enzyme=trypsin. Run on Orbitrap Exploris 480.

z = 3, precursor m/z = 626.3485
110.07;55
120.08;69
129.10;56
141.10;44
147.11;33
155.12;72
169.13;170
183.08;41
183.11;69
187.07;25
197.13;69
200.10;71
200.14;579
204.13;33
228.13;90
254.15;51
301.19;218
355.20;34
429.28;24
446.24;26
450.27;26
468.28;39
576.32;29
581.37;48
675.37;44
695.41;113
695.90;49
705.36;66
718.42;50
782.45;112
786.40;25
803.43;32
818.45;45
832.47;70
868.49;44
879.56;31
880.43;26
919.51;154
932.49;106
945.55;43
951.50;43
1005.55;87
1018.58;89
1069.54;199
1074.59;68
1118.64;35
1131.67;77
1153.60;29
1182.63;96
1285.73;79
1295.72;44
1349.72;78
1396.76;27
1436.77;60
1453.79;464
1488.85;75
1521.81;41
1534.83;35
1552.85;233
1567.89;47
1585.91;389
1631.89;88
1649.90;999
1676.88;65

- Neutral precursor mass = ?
  (m/z − 1.00728) × 3 = 1876.024 Da.

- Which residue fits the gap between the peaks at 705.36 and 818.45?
  Gap 113.09: leucine or isoleucine (L/I), residue mass 113.08.

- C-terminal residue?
  K = lysine.

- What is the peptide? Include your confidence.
  NIPVGTLLHNIEM[Oxidation]KPGK, 99%

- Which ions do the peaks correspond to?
  147.11: y1 | 204.13: y2 | 301.19: y3 | 429.28: y4 | 576.32: y5 | 705.36: y6 | 818.45: y7 | 932.49: y8 | 1069.54: y9 | 1182.63: y10 | 1295.72: y11 | 1396.76: y12 | 1453.79: y13 | 1552.85: y14 | 1649.90: y15 | 228.13: b2 | 695.41: b7 | 945.55: b9 | 129.10: y1-H2O | 868.49: y8-CH4SO | 1005.55: y9-CH4SO | 1118.64: y10-CH4SO | 1436.77: y13-NH3 | 1488.85: y14-CH4SO | 1534.83: y14-H2O | 1585.91: y15-CH4SO | 1631.89: y15-H2O | 200.14: a2 | 169.13: internal-PV-CO | 197.13: internal-PV | 254.15: internal-PVG | 355.20: internal-PVGT | 468.28: internal-PVGTL | 581.37: internal-PVGTLL | 110.07: H immonium